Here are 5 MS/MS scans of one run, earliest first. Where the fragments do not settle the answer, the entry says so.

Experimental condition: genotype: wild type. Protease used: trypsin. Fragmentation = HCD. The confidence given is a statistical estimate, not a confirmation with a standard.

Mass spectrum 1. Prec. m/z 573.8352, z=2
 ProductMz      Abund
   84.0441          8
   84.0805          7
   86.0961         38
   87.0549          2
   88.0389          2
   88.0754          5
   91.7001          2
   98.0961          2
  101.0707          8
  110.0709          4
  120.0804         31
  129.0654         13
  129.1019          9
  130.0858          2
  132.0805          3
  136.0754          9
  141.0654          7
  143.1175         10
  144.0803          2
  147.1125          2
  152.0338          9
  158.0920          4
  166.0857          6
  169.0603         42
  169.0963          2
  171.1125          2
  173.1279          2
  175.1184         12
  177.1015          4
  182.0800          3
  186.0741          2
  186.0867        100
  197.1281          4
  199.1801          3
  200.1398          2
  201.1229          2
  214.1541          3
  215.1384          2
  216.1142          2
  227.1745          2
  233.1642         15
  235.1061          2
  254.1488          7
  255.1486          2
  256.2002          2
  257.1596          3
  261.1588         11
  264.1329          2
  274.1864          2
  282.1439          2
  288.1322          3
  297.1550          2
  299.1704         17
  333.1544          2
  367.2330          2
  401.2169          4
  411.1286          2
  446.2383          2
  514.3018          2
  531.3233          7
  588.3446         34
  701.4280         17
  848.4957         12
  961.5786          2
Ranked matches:
* GQIFLGGSIVR - very high, 99%
Modified residues: none | Elemental formula: C52H87N15O14 | Observed mass: 1145.656 Da | Order not fixed by the main ion series: G1-Q2, G7-I9
Matched peaks:
ion	m/z
imm(Q-NH3)	84.0441
imm(L/I)	86.0961
imm(Q)	101.0707
imm(F)	120.0804
internal-LG-CO	143.1175
a2	158.0920
b2-NH3	169.0603
internal-LG	171.1125
internal-SI-CO	173.1279
y1	175.1184
b2	186.0867
internal-SI	201.1229
internal-IF-CO	233.1642
y2-NH3	257.1596
internal-IF	261.1588
y2	274.1864
b3-NH3	282.1439
b3	299.1704
b4	446.2383
y5-NH3	514.3018
y5	531.3233
y6	588.3446
y7	701.4280
y8	848.4957
y9	961.5786

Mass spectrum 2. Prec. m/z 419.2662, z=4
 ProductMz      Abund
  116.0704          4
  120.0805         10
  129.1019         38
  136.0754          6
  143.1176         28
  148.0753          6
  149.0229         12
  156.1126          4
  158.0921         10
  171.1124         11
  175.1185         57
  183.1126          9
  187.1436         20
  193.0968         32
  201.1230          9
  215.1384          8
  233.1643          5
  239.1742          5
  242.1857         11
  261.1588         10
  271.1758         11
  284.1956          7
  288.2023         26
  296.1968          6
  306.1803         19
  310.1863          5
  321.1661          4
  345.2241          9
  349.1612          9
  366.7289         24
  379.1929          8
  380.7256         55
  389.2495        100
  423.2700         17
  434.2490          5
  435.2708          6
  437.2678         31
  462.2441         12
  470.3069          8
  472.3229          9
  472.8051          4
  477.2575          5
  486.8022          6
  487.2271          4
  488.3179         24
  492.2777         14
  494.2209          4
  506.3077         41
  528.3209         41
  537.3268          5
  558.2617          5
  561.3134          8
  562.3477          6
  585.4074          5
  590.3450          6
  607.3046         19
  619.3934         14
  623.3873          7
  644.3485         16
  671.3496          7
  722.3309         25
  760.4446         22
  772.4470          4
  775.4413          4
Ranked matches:
* GLLKPGGHLVTLVTLR - very high, 99%
Modified residues: none | Elemental formula: C77H136N22O19 | Observed mass: 1673.036 Da | Order not fixed by the main ion series: G1-L2, K4-G7
Matched peaks:
ion	m/z
a2	143.1176
y1-NH3	158.0921
b2	171.1124
y1	175.1185
internal-VT-H2O	183.1126
internal-TL-CO	187.1436
internal-VT	201.1230
internal-TL	215.1384
internal-LK	242.1857
y2-NH3	271.1758
b3	284.1956
y2	288.2023
internal-PGGH	349.1612
b8 2+	380.7256
y3	389.2495
b9 2+	437.2678
internal-PGGHL	462.2441
y4-H2O	470.3069
b10 2+	486.8022
y4	488.3179
b11-H2O 2+	528.3209
b11 2+	537.3268
internal-PGGHLV	561.3134
b7	623.3873
b8	760.4446

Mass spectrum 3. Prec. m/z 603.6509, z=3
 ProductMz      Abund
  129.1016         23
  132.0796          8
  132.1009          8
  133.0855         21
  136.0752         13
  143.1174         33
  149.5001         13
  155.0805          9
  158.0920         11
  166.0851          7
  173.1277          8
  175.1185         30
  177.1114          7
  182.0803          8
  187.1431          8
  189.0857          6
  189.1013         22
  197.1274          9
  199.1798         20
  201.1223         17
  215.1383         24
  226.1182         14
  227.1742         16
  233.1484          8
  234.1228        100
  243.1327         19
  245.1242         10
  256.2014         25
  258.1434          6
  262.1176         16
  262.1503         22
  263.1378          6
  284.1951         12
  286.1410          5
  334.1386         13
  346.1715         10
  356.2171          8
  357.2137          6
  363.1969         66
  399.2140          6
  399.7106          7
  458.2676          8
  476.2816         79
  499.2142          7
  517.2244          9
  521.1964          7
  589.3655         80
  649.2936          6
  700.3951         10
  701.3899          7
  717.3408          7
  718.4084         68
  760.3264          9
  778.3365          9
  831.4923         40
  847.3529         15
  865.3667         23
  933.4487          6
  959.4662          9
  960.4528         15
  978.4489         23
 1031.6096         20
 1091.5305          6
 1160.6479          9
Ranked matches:
* (cam)-GFGSDKESILELITSR - moderate, 75%
Observed mass: 1807.931 Da
Matched peaks:
ion	m/z
y1-NH3	158.0920
internal-SI-CO	173.1277
y1	175.1185
internal-IT-CO	187.1431
internal-TS	189.0857
internal-IT-H2O	197.1274
internal-IL-CO	199.1798
internal-SI	201.1223
internal-IT	215.1383
internal-IL	227.1742
a2	234.1228
internal-LE	243.1327
y2-NH3	245.1242
internal-KE	258.1434
b2	262.1176
y2	262.1503
y3-NH3	346.1715
internal-ILE	356.2171
y3	363.1969
y4-H2O	458.2676
y4	476.2816
b5	521.1964
y5	589.3655
b6	649.2936
y6-H2O	700.3951
y6	718.4084
b7-H2O	760.3264
b7	778.3365
y7	831.4923
b8-H2O	847.3529
b8	865.3667
b9	978.4489
y9	1031.6096
b10	1091.5305
y10	1160.6479

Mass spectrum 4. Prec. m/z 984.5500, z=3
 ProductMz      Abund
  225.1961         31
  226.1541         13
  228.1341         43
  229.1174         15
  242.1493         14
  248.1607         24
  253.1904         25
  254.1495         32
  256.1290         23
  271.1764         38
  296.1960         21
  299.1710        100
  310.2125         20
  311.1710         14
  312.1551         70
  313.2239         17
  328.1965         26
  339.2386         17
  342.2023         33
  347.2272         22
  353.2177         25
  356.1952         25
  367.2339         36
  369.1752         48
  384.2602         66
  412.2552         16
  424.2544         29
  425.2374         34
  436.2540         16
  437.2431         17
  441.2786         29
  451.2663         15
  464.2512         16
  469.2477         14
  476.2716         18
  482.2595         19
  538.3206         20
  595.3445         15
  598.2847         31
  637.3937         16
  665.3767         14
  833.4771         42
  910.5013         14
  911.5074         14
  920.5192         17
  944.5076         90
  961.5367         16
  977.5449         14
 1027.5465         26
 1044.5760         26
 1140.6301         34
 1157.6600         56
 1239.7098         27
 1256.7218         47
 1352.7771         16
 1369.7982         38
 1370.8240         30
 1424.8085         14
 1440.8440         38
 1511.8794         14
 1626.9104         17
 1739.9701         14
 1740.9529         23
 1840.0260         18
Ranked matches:
* FPGARVPWLSVQTAAPSPLRLMDLLSK with an M+1 precursor - low, 55%
Observed mass: 2950.628 Da (M+1 peak)
Matched peaks:
ion	m/z
y3	347.2272
y17-H2O 2+	911.5074
y17 2+	920.5192
y12-NH3	1352.7771
y12	1369.7982
y13	1440.8440
y14	1511.8794
y16	1740.9529
y17	1840.0260

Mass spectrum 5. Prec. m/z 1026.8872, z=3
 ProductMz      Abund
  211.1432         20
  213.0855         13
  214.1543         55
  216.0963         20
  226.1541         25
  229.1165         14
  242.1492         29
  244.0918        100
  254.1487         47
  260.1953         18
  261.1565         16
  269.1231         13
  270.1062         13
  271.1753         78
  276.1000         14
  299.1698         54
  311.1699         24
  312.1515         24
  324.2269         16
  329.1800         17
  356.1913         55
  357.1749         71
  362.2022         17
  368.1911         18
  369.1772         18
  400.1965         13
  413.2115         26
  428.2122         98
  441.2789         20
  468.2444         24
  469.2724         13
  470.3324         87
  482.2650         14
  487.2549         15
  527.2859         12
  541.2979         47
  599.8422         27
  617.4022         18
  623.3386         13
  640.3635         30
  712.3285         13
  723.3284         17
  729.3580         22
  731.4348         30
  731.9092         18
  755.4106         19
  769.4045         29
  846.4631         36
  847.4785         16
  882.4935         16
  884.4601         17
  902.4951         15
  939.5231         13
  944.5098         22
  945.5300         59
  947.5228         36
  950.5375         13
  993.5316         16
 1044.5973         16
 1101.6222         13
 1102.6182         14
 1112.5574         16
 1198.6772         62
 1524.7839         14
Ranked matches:
* (cam)-ADIALVELLYHVEELDPGVVDNFPLLK - moderate, 75%
Observed mass: 3077.640 Da
Matched peaks:
ion	m/z
internal-PL	211.1432
internal-DP	213.0855
a2	216.0963
internal-DI	229.1165
b2	244.0918
internal-PGV	254.1487
y2	260.1953
internal-DPG	270.1062
internal-PLL	324.2269
a3	329.1800
b3	357.1749
internal-DPGV	369.1772
internal-YHV	400.1965
b4	428.2122
internal-PGVVD	468.2444
y4	470.3324
b5	541.2979
y11 2+	599.8422
y5	617.4022
b6	640.3635
y6	731.4348
b7	769.4045
y7	846.4631
b8	882.4935
y8	945.5300
y9	1044.5973
y10	1101.6222
y10 isotope	1102.6182
y11	1198.6772